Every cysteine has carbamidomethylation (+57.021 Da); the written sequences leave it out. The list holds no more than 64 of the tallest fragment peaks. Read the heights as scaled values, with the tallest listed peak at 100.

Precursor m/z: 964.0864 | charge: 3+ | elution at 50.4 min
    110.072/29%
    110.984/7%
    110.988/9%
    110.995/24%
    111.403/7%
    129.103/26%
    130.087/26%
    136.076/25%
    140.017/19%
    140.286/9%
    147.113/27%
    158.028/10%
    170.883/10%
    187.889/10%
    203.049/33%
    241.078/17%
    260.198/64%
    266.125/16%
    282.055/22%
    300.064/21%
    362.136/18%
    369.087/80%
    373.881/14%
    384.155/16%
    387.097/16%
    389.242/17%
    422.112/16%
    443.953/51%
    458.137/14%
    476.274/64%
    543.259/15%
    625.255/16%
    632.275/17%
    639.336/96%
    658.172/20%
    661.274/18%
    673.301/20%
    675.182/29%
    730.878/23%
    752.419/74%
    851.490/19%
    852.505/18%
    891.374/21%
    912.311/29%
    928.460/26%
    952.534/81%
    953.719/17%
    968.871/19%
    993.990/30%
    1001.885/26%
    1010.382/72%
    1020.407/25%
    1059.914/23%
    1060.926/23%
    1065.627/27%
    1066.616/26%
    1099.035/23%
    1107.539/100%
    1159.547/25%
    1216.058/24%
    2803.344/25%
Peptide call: ENSAN[+0.9840]CPMMHQEHEELTVLYSELK (confidence 50%); alternatively ENSANCPMMHQ[+0.9840]EHEELTVLYSELK (confidence 30%); alternatively ENSANCPMMHQEHEELTVLYSELK at M+1 (confidence 5%); alternatively EN[+0.9840]SANCPMMHQEHEELTVLYSELK (confidence 5%)
Organism: Homo sapiens
Precursor neutral mass: 2889.237 Da
Labelled peaks, taking the likeliest candidate: y(1) (147.11) | y(2) (260.20) | y(3) (389.24) | y(4) (476.27) | y(5) (639.34) | y(6) (752.42) | y(7) (851.49) | y(8) (952.53) | y(9) (1065.63) | y(12)^2 (730.88) | y(18)^2 (1107.54) | b(17)^2 (1020.41) | y(1)-H2O (129.10) | y(1)-NH3 (130.09) | y(18)-NH3^2 (1099.04) | b(4)-H2O (384.16) | b(18)-H2O^2 (1060.93) | int HQ (266.13) | H immonium (110.07) | Y immonium (136.08)

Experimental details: The biological source of the sample is Homo sapiens. The protease used was trypsin. The technique used to fragment the peptides was HCD.